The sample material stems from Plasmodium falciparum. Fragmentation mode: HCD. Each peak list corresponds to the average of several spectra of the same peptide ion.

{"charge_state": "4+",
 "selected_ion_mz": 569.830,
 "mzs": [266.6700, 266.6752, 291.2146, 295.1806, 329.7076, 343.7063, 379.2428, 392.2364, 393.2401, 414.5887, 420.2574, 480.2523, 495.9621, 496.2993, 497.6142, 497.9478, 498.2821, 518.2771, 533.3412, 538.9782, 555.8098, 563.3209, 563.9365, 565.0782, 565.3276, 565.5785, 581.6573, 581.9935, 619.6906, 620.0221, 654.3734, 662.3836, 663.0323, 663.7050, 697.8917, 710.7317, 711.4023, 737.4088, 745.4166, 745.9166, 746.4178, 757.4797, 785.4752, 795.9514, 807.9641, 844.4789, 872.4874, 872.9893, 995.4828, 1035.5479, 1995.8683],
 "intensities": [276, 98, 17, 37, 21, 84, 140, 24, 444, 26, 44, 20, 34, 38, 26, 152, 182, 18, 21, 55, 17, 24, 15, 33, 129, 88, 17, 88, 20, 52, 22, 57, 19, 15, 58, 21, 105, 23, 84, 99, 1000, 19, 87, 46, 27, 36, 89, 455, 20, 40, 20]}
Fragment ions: 266.6700 is b2^2+, 291.2146 is y1, 295.1806 is b3^2+, 343.7063 is b4^2+, 393.2401 is b5^2+, 414.5887 is b8^3+, 420.2574 is y2, 495.9621 is b10^3+, 496.2993 is b10^3+ isotope, 497.9478 is y10^3+, 498.2821 is y10^3+ isotope, 518.2771 is y7^2+, 533.3412 is y3, 538.9782 is b11^3+, 563.3209 is y12^3+, 565.3276 is p-H2O^4+, 565.5785 is p-NH3^4+, 581.9935 is b12^3+, 619.6906 is b13^3+, 654.3734 is y8^2+, 662.3836 is y4, 697.8917 is y9^2+, 737.4088 is y10-H2O^2+, 746.4178 is y10^2+, 757.4797 is a5, 785.4752 is b5, 795.9514 is y11^2+, 807.9641 is b11^2+, 844.4789 is y12^2+, 872.4874 is b12^2+, 872.9893 is y13^2+, 1035.5479 is y7
Candidates:
- (+144.10)-K(+144.10)DGPVPSK(+144.10)PFEEIEK(+144.10)	99%
Molecular formula: C93[13C]12H170N22[15N]4O29
Calculated mass: 2275.2911 Da
Cleavages seen: 12 of 14
Stretches of unproven order: K1-D2, P9-F10